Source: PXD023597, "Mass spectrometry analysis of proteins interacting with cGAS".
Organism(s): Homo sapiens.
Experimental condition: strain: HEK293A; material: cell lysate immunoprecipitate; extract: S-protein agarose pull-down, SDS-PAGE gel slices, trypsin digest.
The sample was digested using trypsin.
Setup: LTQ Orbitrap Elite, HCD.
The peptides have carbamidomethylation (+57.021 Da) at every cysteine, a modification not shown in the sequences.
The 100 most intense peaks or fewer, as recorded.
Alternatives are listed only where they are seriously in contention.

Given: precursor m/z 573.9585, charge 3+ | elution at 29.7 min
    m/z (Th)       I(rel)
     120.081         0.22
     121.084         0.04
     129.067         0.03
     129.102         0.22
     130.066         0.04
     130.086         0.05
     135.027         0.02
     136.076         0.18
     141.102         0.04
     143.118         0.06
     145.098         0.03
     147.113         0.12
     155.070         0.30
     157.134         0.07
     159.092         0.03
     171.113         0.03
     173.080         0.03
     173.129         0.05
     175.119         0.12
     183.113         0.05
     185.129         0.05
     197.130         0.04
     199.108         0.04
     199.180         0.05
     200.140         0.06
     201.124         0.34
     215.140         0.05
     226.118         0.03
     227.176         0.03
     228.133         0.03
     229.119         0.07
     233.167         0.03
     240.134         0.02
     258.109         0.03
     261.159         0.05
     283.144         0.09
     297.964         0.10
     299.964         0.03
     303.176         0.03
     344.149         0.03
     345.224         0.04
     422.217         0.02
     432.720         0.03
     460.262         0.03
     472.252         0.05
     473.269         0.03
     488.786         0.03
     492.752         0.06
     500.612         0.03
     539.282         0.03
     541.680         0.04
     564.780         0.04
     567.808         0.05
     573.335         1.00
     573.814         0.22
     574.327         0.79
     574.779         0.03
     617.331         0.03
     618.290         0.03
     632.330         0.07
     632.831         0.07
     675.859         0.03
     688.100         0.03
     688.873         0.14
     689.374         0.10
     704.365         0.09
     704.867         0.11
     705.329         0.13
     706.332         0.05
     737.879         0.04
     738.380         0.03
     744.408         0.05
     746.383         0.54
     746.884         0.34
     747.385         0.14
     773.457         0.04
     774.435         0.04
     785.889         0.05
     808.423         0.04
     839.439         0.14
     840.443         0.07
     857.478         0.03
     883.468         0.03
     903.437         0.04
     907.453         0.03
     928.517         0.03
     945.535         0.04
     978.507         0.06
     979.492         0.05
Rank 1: N[+0.9840]LDIERPTYTNLNR
Estimated confidence: 0.98
Not ruled out: nothing close
Modified residues: deamidation on N1
Elemental formula: C73H118N22O26
Cleavages seen: 8 of 13
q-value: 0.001
Measured neutral mass: 1718.854 Da
Residues the ladder does not order: N1-L2, T8-Y9, T10-N13
Ion assignments: imm(Y) (136.08), y1 (175.12), a2 (201.12), b2 (229.12), b3 (344.15), y7-NH3++ (432.72), y9++ (567.81), y5 (617.33), y10++ (632.33), y10++ iso1 (632.83), y11++ (688.87), y11++ iso1 (689.37), y12-NH3++ (737.88), y12-NH3++ iso1 (738.38), y12++ (746.38), y12++ iso1 (746.88), y12++ iso2 (747.39), b7 (839.44), b7 iso1 (840.44), y8 (978.51)